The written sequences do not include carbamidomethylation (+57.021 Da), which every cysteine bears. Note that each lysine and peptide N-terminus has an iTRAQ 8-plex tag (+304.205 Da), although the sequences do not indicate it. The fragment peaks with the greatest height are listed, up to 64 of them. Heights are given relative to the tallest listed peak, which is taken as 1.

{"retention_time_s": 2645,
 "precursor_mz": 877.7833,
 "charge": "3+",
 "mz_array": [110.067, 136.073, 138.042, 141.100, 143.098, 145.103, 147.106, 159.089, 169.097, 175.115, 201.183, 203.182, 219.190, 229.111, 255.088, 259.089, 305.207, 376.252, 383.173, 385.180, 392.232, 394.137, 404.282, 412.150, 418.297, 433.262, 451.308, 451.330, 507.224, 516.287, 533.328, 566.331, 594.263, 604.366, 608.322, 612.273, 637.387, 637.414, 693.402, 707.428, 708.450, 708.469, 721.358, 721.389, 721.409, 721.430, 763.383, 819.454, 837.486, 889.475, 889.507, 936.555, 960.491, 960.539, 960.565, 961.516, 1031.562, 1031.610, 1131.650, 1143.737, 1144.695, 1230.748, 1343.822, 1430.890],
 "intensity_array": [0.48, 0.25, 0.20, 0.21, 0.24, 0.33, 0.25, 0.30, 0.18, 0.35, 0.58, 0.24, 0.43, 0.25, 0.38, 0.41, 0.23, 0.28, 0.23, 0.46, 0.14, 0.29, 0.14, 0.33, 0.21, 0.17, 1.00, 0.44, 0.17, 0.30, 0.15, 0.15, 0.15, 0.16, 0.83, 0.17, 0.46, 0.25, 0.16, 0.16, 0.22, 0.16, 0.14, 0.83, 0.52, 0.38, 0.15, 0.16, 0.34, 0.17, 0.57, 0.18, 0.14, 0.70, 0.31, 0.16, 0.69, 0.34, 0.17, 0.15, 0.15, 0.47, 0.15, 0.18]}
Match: STDLPAAAVEDSSFVEAWK
Probability correct: 90%
Elemental formula: C104[13C]14H183N27[15N]2O38
Backbone bonds with an ion: 10 of 18
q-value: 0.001
Measured neutral mass: 2630.328 Da
Peptide ends: one end was not made by the enzyme
Stretches of unproven order: S1-D3, P5-A6, V9-F14
Fragment annotation: y1 = 451.330, b3 = 608.322, y2 = 637.414, y3 = 708.450, b4 = 721.409, y4 = 837.486, b6 = 889.507, y5 = 936.555, b7 = 960.539, b8 = 1031.562

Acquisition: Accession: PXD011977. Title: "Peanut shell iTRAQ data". Sample from Arachis hypogaea. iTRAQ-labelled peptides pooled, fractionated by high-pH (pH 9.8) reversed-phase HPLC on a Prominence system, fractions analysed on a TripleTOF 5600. The sample: run type: fraction series; material: shell; extract: high-pH reversed-phase peptide fraction; itraq channels: mixed treatment conditions. Protease: trypsin. Run on TripleTOF 5600.